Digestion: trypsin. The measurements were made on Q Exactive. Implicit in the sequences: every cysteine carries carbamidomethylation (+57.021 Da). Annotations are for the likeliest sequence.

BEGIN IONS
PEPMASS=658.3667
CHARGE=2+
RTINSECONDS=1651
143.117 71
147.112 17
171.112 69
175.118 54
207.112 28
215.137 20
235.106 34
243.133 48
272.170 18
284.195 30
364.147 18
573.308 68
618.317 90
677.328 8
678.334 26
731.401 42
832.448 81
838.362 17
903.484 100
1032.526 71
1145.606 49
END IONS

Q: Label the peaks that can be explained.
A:
147.11 y1
618.32 y5
731.40 y6
832.45 y7
903.48 y8
1032.53 y9
1145.61 y10
573.31 y10++
171.11 b2
284.20 b3
143.12 a2
215.14 TL internal
243.13 LE internal

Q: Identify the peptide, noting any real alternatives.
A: AVLEATLGEERK, 99%

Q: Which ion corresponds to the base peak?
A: The signal at m/z 903.484 corresponds to y8, namely the last 8 residues (ATLGEERK), charge 1+.

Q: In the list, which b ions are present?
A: b2 and b3.